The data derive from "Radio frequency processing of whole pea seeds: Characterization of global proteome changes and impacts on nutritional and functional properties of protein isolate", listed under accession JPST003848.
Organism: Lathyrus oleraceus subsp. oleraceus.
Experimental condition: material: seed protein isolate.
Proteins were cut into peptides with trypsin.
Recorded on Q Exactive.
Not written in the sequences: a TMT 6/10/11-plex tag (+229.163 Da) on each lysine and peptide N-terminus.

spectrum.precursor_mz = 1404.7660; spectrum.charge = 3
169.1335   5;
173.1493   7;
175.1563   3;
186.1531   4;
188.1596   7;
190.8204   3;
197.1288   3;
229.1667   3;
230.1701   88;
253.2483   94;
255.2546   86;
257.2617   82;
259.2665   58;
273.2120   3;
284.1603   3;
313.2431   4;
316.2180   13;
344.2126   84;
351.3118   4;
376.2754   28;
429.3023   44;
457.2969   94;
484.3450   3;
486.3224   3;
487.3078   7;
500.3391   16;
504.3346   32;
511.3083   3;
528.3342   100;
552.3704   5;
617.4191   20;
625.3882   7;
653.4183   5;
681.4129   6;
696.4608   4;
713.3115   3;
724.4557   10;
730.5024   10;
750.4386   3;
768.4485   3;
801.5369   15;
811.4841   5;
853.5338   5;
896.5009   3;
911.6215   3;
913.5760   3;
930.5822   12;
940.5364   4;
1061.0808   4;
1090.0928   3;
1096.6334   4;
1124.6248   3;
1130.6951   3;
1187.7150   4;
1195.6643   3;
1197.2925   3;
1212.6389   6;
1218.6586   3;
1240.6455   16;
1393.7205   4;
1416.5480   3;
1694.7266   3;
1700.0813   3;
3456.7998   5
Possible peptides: {"NLAPVSEGGGEPPKESLGWAIDTNFGSLEALIQK": "99%"}
Formula: C181[13C]12H306N43[15N]3O58; Residues whose order the peaks leave open: G8-E11, P12-K14, E15-L17, G18-F25, S27-L28
Fragment matches: 528.33 (b3), 457.30 (b2), 230.17 (intact tag), 344.21 (b1), 429.30 (a2), 504.33 (y2), 376.28 (y1), 617.42 (y3), 500.34 (a3), 1240.65 (b11), 801.54 (y5), 316.22 (a1), 930.58 (y6), 724.46 (b5), 730.50 (y4), 487.31 (y2-NH3), 625.39 (b4), 1212.64 (a11), 681.41 (internal EPPK), 811.48 (b6), 552.37 (internal PPK), 169.13 (internal PV-CO), 1187.72 (y9), 696.46 (a5), 1061.08 (b17(2+)), 940.54 (b7), 896.50 (b14(2+)), 486.32 (y2-H2O), 511.31 (b3-NH3), 768.45 (internal PPKES), 197.13 (internal PV), 284.16 (internal PVS), 1130.70 (y8)